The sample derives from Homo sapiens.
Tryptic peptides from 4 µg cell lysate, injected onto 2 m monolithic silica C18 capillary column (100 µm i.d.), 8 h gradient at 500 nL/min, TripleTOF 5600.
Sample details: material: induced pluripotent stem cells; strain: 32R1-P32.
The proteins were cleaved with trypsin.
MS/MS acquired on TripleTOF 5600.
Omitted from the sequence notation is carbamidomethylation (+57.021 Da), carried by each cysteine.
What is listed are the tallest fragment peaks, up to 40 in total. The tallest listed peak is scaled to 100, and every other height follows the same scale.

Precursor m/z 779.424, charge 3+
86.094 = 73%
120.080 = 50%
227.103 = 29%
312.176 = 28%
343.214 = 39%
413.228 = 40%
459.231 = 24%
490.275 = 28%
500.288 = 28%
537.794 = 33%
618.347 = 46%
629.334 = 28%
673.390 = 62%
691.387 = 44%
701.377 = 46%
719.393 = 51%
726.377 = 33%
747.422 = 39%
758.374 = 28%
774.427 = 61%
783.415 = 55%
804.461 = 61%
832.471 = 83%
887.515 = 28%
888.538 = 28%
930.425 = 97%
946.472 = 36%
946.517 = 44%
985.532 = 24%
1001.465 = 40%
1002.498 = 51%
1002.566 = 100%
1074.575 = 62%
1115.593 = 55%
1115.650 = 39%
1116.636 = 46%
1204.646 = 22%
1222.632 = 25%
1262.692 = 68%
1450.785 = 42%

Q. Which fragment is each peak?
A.
| m/z | ion |
|---|---|
| 86.094 | imm L/I |
| 120.080 | imm F |
| 312.176 | y2 |
| 343.214 | b3 |
| 413.228 | y3 |
| 490.275 | b4 |
| 537.794 | b9++ |
| 618.347 | b5 |
| 673.390 | y5 |
| 701.377 | b6-H2O |
| 719.393 | b6 |
| 774.427 | y6 |
| 832.471 | b7 |
| 887.515 | y7 |
| 946.517 | b8 |
| 985.532 | y8-NH3 |
| 1074.575 | b9 |
| 1115.650 | y9 |
| 1262.692 | y10 |

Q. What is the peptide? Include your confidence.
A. {"RSVFQTINQFLDLTLFTHR": 0.99}

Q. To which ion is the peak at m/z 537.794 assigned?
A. Peak at m/z 537.794, assigned b9++: the first 9 residues (RSVFQTINQ), charge 2+.